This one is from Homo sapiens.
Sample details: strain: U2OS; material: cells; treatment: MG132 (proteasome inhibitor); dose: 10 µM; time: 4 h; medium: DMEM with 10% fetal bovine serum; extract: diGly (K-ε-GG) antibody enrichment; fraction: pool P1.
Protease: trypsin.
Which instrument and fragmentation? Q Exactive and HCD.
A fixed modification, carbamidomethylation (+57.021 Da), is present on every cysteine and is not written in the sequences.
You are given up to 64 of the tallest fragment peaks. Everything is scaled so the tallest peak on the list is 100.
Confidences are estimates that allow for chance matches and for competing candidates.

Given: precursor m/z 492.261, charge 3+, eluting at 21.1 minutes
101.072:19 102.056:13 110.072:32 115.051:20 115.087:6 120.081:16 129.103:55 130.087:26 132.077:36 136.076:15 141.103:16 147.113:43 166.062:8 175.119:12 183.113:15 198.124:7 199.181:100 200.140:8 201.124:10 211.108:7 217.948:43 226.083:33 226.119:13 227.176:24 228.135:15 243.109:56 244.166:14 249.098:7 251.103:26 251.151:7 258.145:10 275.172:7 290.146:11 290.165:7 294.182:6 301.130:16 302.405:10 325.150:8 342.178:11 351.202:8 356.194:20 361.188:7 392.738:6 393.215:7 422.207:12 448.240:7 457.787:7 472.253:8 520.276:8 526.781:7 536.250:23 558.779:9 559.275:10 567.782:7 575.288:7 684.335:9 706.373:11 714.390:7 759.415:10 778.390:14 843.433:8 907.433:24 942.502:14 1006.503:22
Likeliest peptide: ILNQVEK(gg)NM(ox)QK
Conf.: high, 99%
Could also be: none
Elemental formula: C61H107N19O21S
Theoretical neutral mass: 1473.7610 Da
Bond coverage: 9 of 10
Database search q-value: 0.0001
From protein: Rap guanine nucleotide exchange factor 2 (RAPGEF2, Q9Y4G8)
Position in protein: 234-244
Neutral mass: 1473.761 Da
Residues whose order the peaks leave open: none
Explained peaks:
147.113	y1+
275.172	y2+
422.207	y3+
536.250	y4+
778.390	y5+
907.433	y6+
1006.503	y7+
567.782	y8++
227.176	b2+
129.103	y1-H2O+
130.087	y1-NH3+
258.145	y2-NH3+
472.253	y4-CH4SO+
714.390	y5-CH4SO+
843.433	y6-CH4SO+
942.502	y7-CH4SO+
558.779	y8-H2O++
559.275	y8-NH3++
199.181	a2+
342.178	int NQV
356.194	int LNQ
101.072	imm(Q)
102.056	imm(E)